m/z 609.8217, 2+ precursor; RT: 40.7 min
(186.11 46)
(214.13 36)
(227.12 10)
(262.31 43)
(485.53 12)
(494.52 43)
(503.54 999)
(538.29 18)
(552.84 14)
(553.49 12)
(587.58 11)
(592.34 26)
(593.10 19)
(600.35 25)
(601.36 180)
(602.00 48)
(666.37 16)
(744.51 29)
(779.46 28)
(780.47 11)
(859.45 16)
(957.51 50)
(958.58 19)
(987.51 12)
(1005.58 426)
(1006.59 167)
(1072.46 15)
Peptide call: NVPELKFEDK, probability 99%
Mods: none
Error: -0.3 ppm
Matched intensity: 81%
Cleavages seen: 4 of 9
Observed mass: 1217.629 Da
Fragment matches: {"186.11": "a2+", "214.13": "b2+", "262.31": "y2+", "494.52": "y8-H2O++", "503.54": "y8++", "538.29": "y4+", "779.46": "y6+", "780.47": "y6+ M+1", "957.51": "b8+", "958.58": "b8+ M+1", "987.51": "y8-H2O+", "1005.58": "y8+", "1006.59": "y8+ M+1"}

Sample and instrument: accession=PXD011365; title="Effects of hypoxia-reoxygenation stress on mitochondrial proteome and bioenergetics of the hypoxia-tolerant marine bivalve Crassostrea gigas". Source organism: Magallana gigas. Sample details: material: gill mitochondria. Cleavage enzyme: trypsin. The method of fragmentation was CID. MS2 resolution: low (0.5 m/z tolerance).